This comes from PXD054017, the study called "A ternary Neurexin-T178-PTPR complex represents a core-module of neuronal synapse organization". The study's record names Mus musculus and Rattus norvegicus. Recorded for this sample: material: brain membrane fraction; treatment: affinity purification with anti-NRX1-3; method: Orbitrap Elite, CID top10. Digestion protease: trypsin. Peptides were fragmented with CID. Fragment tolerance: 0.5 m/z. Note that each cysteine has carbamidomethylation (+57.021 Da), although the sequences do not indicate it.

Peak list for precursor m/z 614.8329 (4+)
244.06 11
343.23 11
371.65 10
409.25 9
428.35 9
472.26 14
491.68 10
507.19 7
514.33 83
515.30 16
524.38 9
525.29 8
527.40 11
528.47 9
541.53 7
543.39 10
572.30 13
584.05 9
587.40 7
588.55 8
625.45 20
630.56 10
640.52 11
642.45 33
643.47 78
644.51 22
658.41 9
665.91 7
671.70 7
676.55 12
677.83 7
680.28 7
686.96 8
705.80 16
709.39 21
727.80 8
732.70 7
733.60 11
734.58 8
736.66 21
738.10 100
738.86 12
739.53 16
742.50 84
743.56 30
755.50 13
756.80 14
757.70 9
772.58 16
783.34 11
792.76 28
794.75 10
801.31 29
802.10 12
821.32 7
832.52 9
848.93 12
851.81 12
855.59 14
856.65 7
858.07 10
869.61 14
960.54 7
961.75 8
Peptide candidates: {"DGAVSLVINLGSGAFEAIVEPVNGK": "99%"}
Molecular formula: C109H178N28O36
Calculated monoisotopic mass: 2455.2959 Da
Precursor mass error: +2.7 ppm
Share of listed intensity explained: 54%
Fragment ions:
514.33  y5
643.47  y6
742.50  y7
855.59  y8
428.35  y8^2
665.91  y13^2
709.39  y14^2
738.10  y15^2
794.75  y16^2
851.81  y17^2
343.23  b4
543.39  b6
642.45  b7
755.50  b8
869.61  b9
858.07  b18^2
515.30  y5 M+1
644.51  y6 M+1
743.56  y7 M+1
856.65  y8 M+1